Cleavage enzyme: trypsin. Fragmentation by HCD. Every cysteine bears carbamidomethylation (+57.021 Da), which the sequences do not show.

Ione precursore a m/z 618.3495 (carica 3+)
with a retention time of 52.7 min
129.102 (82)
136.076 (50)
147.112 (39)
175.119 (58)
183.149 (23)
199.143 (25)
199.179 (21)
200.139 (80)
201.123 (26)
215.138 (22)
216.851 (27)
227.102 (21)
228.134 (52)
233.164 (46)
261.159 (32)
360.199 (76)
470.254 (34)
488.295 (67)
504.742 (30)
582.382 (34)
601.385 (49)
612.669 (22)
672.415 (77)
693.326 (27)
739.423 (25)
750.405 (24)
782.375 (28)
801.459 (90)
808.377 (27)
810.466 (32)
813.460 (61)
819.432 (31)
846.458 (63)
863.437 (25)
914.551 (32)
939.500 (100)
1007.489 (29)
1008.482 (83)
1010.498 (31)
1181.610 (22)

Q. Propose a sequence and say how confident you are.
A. NINRLQAEIEALKGQR
Chance of being right: 0.99

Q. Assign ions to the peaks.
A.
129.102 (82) [unassigned]
136.076 (50) [unassigned]
147.112 (39) [unassigned]
175.119 (58) [y1]
183.149 (23) [unassigned]
199.143 (25) [unassigned]
199.179 (21) [unassigned]
200.139 (80) [a2]
201.123 (26) [unassigned]
215.138 (22) [unassigned]
216.851 (27) [unassigned]
227.102 (21) [unassigned]
228.134 (52) [b2]
233.164 (46) [unassigned]
261.159 (32) [unassigned]
360.199 (76) [y3]
470.254 (34) [b8++]
488.295 (67) [y4]
504.742 (30) [unassigned]
582.382 (34) [unassigned]
601.385 (49) [y5]
612.669 (22) [parent-NH3+++]
672.415 (77) [y6]
693.326 (27) [unassigned]
739.423 (25) [b6]
750.405 (24) [unassigned]
782.375 (28) [unassigned]
801.459 (90) [y7]
808.377 (27) [unassigned]
810.466 (32) [b7]
813.460 (61) [y14++]
819.432 (31) [unassigned]
846.458 (63) [unassigned]
863.437 (25) [unassigned]
914.551 (32) [y8]
939.500 (100) [b8]
1007.489 (29) [unassigned]
1008.482 (83) [unassigned]
1010.498 (31) [unassigned]
1181.610 (22) [unassigned]

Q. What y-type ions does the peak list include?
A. y1, y3, y4, y5, y6, y7, y8 and y14.